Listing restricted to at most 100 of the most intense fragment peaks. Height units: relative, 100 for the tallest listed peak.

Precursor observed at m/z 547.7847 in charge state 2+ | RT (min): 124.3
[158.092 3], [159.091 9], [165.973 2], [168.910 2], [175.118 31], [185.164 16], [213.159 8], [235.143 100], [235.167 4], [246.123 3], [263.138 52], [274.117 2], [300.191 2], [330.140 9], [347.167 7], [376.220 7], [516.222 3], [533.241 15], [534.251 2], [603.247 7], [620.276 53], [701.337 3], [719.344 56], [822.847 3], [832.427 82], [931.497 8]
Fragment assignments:
175.118: y1 +R
347.167: y3 +GD
533.241: y4 +W
620.276: y5 +S
719.344: y6 +V
832.427: y7 +I
931.497: y8 +V
263.138: b2 +YV
376.220: b3 +I
158.092: y1-NH3
330.140: y3-NH3
516.222: y4-NH3
603.247: y5-NH3
701.337: y6-H2O
235.143: a2
185.164: internal VI-CO
213.159: internal VI
246.123: internal SW-CO
274.117: internal SW
300.191: internal IVS
159.091: Imm-W
Candidate sequences:
1. YVIVSWGDR (prob. 99%)
Mods: none
Error: -0.7 ppm
Bonds covered: 7 of 8
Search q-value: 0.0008
Measured neutral mass: 1093.555 Da
Residues the ladder does not order: G7-D8

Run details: The proteins underwent trypsin digestion. Spectrometer: Q Exactive HF.